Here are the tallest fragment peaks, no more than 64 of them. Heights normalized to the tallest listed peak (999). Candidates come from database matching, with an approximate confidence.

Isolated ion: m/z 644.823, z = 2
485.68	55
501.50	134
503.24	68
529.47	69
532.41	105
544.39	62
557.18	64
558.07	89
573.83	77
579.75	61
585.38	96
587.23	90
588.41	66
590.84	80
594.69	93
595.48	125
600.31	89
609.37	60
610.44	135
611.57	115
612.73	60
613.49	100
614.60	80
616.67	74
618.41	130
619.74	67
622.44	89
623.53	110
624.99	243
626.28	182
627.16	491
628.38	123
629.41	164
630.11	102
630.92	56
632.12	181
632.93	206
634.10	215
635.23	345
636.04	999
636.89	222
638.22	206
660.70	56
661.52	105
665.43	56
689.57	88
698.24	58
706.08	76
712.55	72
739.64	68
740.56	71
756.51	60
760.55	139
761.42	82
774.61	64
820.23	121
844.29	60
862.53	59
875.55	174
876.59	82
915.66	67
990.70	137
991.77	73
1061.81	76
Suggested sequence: VGAATEVELEDR (0.99)
Modified residues: none
Theoretical neutral mass: 1287.6307 Da
Backbone bonds with an ion: 5 of 11
Protein: RuBisCO large subunit-binding protein subunit alpha, chloroplastic (SELMODRAFT_104038, D8RRA0)
Species: Selaginella moellendorffii
Assigned peaks: [(529.47, "b6"), (532.41, "y4"), (595.48, "y11^2+"), (610.44, "b7-18"), (636.04, "p-18^2+"), (661.52, "y5"), (739.64, "b8-18"), (760.55, "y6"), (761.42, "y6 iso1"), (990.70, "y8"), (991.77, "y8 iso1")]

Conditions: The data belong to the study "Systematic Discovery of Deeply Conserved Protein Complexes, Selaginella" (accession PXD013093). The sample originates from Selaginella moellendorffii. Experimental condition: run type: fraction series; material: green tissue; extract: native protein extract, size exclusion chromatography; fraction: SEC fraction 12. Digestion protease: trypsin. The instrument was Orbitrap Fusion Lumos. Low-resolution MS/MS; allow 0.5 m/z on fragment masses.